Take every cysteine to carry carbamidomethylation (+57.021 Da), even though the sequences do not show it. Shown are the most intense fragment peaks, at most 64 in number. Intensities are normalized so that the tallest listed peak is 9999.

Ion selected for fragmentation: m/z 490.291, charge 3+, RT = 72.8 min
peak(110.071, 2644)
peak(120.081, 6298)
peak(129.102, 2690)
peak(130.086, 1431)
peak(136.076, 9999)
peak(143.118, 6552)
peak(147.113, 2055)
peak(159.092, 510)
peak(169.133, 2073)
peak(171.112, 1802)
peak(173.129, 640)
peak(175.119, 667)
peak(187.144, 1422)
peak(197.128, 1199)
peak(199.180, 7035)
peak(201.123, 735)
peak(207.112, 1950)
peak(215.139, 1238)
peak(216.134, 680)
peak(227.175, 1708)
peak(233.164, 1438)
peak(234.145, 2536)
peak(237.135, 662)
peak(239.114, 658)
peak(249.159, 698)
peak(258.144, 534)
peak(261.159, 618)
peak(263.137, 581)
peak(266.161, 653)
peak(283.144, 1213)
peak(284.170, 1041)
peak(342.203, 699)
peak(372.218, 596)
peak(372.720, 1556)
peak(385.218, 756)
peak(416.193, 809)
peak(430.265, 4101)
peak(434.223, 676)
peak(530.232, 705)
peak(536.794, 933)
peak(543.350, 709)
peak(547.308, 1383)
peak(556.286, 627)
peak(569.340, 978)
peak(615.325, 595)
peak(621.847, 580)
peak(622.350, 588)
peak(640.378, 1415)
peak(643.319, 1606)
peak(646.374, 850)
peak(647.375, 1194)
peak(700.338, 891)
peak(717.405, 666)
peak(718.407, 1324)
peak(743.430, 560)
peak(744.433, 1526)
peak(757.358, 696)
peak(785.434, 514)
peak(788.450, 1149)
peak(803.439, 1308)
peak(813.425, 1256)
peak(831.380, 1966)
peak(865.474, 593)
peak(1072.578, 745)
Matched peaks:
147.113 y1 +K
234.145 y2 +S
430.265 y4 +PV
543.350 y5 +I
1072.578 y10
536.794 y10++
621.847 y12++ +GL
227.175 b2 +IL
129.102 y1-H2O
130.086 y1-NH3
216.134 y2-H2O
199.180 a2
258.144 int. GLS
110.071 immonium H
120.081 immonium F
622.350 y12++ iso1
Proposed peptides:
  ILGLSGTFHIPVSK 0.90
Chemical formula: C69H113N17O18; Calculated mass: 1467.8449 Da; Share of listed intensity explained: 36%; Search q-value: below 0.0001; From protein: Sodium/bile acid cotransporter 5 (SLC10A5, Q5PT55); Taxon: Homo sapiens; Observed mass: 1467.851 Da; Residues the ladder does not order: G3-L4, S5-H9, P11-V12
Likely also present: GIVHTQAGYLLYAALTHK [z=4] - b2 171.112, y2 284.170, y3 385.218, y5 569.340, y6 640.378, y7 803.439

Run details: The specimen is from Homo sapiens. Sample details: strain: VCaP; material: prostate cancer cell line. Protein digestion was performed with trypsin. Precursors were fragmented using HCD; instrument: Q Exactive Plus.